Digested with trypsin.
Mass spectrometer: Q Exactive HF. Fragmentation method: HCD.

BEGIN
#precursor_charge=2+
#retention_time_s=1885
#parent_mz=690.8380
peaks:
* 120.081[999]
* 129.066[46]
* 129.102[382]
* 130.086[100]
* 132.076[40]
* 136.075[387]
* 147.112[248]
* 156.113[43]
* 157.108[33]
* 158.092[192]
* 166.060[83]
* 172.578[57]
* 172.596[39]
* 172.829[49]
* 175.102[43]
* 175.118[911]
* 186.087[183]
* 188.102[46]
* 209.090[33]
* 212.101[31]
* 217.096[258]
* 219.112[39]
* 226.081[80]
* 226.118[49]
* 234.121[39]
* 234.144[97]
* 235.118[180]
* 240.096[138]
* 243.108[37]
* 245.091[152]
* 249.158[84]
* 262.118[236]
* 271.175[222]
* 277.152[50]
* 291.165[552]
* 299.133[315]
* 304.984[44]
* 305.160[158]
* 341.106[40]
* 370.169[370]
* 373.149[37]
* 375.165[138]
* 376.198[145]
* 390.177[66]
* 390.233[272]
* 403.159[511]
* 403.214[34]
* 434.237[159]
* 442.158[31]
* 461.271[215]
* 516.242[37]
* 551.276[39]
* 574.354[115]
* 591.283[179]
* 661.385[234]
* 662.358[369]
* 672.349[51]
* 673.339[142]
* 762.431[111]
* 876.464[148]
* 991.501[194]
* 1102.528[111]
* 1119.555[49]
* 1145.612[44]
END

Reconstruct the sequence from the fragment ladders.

Since the precursor at m/z 690.8380 has charge 2+, its neutral mass is 1379.661 Da.

y series, C-terminal residue first, counted from water plus a proton (19.018):
y1 147.112: +128.094 = K
y2 234.144: +87.032 = S
y3 291.165: +57.021 = G
y4 390.233: +99.068 = V
y5 461.271: +71.038 = A
y6 574.354: +113.083 = L/I
y7 661.385: +87.031 = S
y8 762.431: +101.046 = T
y10 991.501: +229.070 = a gap that may be D + N (this step gives no order)
y11 1119.555: +128.054 = Q
Final y -> MH+: 261.11 = a gap that may be F + N (this step gives no order)

b ions: N-terminus first, starting mass one proton (1.007):
b2 262.118: +261.111 = a gap that may be F + N (this step gives no order)
b3 390.177: +128.059 = Q

That gives <gap 261.111>Q<gap 229.070>TSLAVGSK; these steps do not settle the rest. Each L may be isoleucine.

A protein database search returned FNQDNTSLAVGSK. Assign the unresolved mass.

FN weighs 261.111, for the gap of 261.111.
DN weighs 229.070, for the gap of 229.070.
Whole peptide: calculated 1379.668 Da, measured 1379.661.

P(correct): 99%
Annotated peaks: 120.081 (F immonium) | 129.102 (y1-H2O) | 130.086 (y1-NH3) | 147.112 (y1) | 234.121 (a2) | 234.144 (y2) | 245.091 (b2-NH3) | 262.118 (b2) | 291.165 (y3) | 373.149 (b3-NH3) | 390.177 (b3) | 390.233 (y4) | 461.271 (y5) | 551.276 (y11-H2O++) | 574.354 (y6) | 661.385 (y7) | 762.431 (y8) | 991.501 (y10) | 1102.528 (y11-NH3) | 1119.555 (y11)